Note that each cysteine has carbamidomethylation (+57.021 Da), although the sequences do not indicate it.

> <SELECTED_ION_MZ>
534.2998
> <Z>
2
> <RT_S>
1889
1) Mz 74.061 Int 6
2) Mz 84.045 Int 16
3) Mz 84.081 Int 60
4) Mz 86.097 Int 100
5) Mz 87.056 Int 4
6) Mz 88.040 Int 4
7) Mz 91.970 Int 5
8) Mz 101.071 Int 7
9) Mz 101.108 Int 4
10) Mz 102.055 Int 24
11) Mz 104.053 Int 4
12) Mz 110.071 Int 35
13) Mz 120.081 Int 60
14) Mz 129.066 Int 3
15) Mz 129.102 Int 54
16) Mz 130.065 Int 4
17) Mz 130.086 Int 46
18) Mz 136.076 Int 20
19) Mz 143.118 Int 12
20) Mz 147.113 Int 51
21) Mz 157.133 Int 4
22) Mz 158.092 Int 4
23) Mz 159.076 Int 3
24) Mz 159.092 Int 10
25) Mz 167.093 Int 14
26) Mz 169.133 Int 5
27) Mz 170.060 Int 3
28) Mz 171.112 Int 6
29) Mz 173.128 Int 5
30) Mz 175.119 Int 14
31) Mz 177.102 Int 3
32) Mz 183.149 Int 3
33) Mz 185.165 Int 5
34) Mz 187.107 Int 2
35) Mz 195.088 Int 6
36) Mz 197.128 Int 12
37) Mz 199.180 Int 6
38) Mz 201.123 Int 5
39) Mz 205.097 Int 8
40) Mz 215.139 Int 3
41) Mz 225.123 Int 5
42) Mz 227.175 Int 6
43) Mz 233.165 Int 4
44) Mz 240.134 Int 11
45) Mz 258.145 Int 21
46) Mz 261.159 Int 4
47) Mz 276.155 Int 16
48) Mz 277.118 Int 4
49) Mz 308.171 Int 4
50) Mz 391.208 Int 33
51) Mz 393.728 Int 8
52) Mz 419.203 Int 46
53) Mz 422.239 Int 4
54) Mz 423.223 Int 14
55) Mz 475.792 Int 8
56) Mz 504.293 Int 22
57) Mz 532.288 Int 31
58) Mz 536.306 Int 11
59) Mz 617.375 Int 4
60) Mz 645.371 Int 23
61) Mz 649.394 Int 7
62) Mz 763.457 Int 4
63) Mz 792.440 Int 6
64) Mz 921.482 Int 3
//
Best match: [-17.0265]-QLGHILFEK
Match probability: 0.99
Could also be: none close
Modified residues: cyclisation to pyroglutamate on the N-terminus; Explained intensity: 84%; Measured neutral mass: 1066.585 Da; Order not shown by the fragments: Q1-L2
Peak labels: 84.045 a1; 84.081 imm(K-NH3); 86.097 imm(L/I); 101.071 imm(Q); 101.108 imm(K); 102.055 imm(E); 110.071 imm(H); 120.081 imm(F); 129.102 y1-H2O; 130.086 y1-NH3; 143.118 int. LG-CO; 147.113 y1; 167.093 int. GH-CO; 171.112 int. LG; 195.088 int. GH; 197.128 a2; 199.180 int. IL-CO; 225.123 b2; 227.175 int. IL; 233.165 int. LF-CO; 258.145 y2-H2O; 261.159 int. LF; 276.155 y2; 277.118 int. FE; 308.171 int. LGH; 391.208 a4; 393.728 y6++; 419.203 b4; 422.239 y7++; 423.223 y3; 504.293 a5; 532.288 b5; 536.306 y4; 617.375 a6; 645.371 b6; 649.394 y5; 792.440 b7; 921.482 b8

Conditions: Digestion was done with trypsin. Instrument used: Q Exactive. Fragmentation used: HCD.